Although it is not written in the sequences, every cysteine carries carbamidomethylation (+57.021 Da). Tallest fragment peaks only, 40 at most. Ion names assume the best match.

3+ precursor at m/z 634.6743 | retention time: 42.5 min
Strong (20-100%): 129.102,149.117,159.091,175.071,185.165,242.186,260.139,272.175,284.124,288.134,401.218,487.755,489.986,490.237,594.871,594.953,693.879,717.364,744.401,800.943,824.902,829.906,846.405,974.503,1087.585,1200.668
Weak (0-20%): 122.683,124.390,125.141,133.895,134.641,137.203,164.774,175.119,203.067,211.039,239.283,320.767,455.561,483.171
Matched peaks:
175.119 y1
490.237 y5
717.364 y7
846.405 y8
974.503 y9
487.755 y9^2+
1087.585 y10
1200.668 y11
693.879 y12^2+
744.401 y13^2+
800.943 y14^2+
203.067 b2
284.124 b3-H2O
175.071 a2
242.186 internal-LK
260.139 internal-TW-CO
288.134 internal-TW
401.218 internal-LTW
159.091 immonium W
Best candidate: DSVLTWLLKENLGGNSR
Chance of being right: 99%
Modifications: none
Calculated mass: 1901.0007 Da
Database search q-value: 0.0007
Protein: Kinesin-like protein KIF1C (KIF1C, O43896)
Observed mass: 1901.001 Da
Order taken from the database: D1-S2, N11-L12, G13-S16

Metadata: Cleaved with trypsin. Mass spectrometer used: Orbitrap Fusion.